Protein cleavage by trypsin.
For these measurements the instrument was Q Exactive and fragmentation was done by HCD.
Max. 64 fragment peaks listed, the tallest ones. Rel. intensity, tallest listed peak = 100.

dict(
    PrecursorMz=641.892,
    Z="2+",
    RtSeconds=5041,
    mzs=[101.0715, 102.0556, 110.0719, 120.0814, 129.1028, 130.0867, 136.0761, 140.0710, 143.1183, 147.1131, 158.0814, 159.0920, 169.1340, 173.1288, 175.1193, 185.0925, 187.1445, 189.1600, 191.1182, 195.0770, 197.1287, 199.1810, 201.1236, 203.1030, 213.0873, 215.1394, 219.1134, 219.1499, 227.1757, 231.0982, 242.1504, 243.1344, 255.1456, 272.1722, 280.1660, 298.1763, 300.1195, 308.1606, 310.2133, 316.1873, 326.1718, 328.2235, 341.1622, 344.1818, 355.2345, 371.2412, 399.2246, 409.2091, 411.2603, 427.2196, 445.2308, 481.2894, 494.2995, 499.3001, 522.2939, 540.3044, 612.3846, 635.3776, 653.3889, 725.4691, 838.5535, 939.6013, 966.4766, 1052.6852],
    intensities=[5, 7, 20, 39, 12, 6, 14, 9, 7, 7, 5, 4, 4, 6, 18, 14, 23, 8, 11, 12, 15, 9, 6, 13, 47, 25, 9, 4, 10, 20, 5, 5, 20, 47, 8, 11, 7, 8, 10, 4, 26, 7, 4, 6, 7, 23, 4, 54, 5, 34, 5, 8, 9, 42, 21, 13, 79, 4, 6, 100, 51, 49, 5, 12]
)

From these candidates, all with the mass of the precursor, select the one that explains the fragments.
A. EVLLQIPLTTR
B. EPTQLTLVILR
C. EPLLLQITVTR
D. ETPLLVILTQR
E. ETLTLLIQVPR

Answer E: ETLTLLIQVPR. Per candidate, the matched b and y ions number 1 for A, 1 for B, 1 for C, 4 for D and 12 for E.

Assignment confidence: 99%
Peak annotations: 175.1193 -> y(1), 272.1722 -> y(2), 371.2412 -> y(3), 499.3001 -> y(4), 612.3846 -> y(5), 725.4691 -> y(6), 838.5535 -> y(7), 939.6013 -> y(8), 1052.6852 -> y(9), 231.0982 -> b(2), 344.1818 -> b(3), 445.2308 -> b(4), 255.1456 -> y(2)-NH3, 481.2894 -> y(4)-H2O, 213.0873 -> b(2)-H2O, 326.1718 -> b(3)-H2O, 427.2196 -> b(4)-H2O, 540.3044 -> b(5)-H2O, 653.3889 -> b(6)-H2O, 102.0556 -> a(1), 203.1030 -> a(2), 316.1873 -> a(3), 169.1340 -> int. VP-CO, 187.1445 -> int. TL-CO, 197.1287 -> int. VP, 199.1810 -> int. LL-CO, 215.1394 -> int. TL, 227.1757 -> int. LL, 242.1504 -> int. IQ, 310.2133 -> int. LTL-H2O, 328.2235 -> int. LTL, 355.2345 -> int. LIQ, 101.0715 -> Q immonium